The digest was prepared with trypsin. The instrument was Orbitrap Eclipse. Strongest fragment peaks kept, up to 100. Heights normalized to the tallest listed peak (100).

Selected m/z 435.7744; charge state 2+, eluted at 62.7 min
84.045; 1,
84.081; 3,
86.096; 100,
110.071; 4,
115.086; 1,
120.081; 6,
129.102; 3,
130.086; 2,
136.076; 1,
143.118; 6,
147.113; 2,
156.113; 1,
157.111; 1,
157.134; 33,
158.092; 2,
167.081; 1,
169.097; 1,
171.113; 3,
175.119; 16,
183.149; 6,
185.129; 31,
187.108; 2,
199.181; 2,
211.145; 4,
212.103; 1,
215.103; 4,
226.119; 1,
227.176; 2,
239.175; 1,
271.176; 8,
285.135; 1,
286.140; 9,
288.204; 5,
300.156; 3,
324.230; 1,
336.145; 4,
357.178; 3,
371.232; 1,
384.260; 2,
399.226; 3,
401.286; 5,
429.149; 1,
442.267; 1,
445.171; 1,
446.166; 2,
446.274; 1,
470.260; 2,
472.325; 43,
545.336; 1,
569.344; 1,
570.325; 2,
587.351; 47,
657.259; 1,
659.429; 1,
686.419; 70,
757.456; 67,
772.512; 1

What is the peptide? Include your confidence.
IAVDAILR [confident]

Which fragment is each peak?
immonium L/I 86.096
AV-CO internal 143.118
a2 157.134
y1-NH3 158.092
AV internal 171.113
y1 175.119
b2 185.129
VD-CO internal 187.108
IL-CO internal 199.181
VD internal 215.103
IL internal 227.176
y2-NH3 271.176
AVD internal 286.140
y2 288.204
DAI internal 300.156
AVDA internal 357.178
a4 371.232
y3-NH3 384.260
b4 399.226
y3 401.286
a5 442.267
b5 470.260
y4 472.325
y5-H2O 569.344
y5-NH3 570.325
y5 587.351
y6 686.419
y7 757.456

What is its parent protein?
CCT-beta (TGME49_243710, A0A125YLE3), residues 184 to 191.

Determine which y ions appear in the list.
y1, y2, y3, y4, y5, y6 and y7.